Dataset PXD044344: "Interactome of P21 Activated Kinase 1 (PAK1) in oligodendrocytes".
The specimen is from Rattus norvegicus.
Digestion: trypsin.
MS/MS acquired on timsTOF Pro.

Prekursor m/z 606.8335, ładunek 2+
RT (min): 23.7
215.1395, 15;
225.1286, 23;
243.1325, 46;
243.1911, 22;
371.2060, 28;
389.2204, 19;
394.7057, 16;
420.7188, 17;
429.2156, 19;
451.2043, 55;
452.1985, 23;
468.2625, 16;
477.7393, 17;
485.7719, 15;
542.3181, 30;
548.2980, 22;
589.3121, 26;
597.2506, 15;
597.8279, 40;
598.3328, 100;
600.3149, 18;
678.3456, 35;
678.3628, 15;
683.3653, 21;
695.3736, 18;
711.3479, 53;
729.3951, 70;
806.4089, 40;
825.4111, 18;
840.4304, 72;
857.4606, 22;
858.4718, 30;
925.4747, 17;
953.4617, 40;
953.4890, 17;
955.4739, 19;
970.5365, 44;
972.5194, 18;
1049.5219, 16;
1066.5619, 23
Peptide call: ELLQH[Carbamidomethyl]QFLK
Reliability: 90%
Formula: C56H89N15O15 | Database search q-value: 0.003 | Source protein: Serine/threonine-protein kinase PAK 1 (Pak1, P35465) | Neutral mass: 1211.652 Da
Fragment ions:
215.1395, 15 <a_2>;
225.1286, 23 <unassigned>;
243.1325, 46 <b_2>;
243.1911, 22 <unassigned>;
371.2060, 28 <unassigned>;
389.2204, 19 <unassigned>;
394.7057, 16 <b_6-H2O^2>;
420.7188, 17 <y_6-NH3^2>;
429.2156, 19 <unassigned>;
451.2043, 55 <QH[Carbamidomethyl]Q internal>;
452.1985, 23 <unassigned>;
468.2625, 16 <unassigned>;
477.7393, 17 <unassigned>;
485.7719, 15 <y_7^2>;
542.3181, 30 <y_8^2>;
548.2980, 22 <unassigned>;
589.3121, 26 <unassigned>;
597.2506, 15 <unassigned>;
597.8279, 40 <prec-H2O^2>;
598.3328, 100 <prec-NH3^2>;
600.3149, 18 <unassigned>;
678.3456, 35 <unassigned>;
678.3628, 15 <b_5>;
683.3653, 21 <unassigned>;
695.3736, 18 <unassigned>;
711.3479, 53 <unassigned>;
729.3951, 70 <y_5>;
806.4089, 40 <b_6>;
825.4111, 18 <unassigned>;
840.4304, 72 <y_6-NH3>;
857.4606, 22 <y_6>;
858.4718, 30 <unassigned>;
925.4747, 17 <unassigned>;
953.4617, 40 <unassigned>;
953.4890, 17 <b_7>;
955.4739, 19 <unassigned>;
970.5365, 44 <y_7>;
972.5194, 18 <unassigned>;
1049.5219, 16 <b_8-NH3>;
1066.5619, 23 <b_8>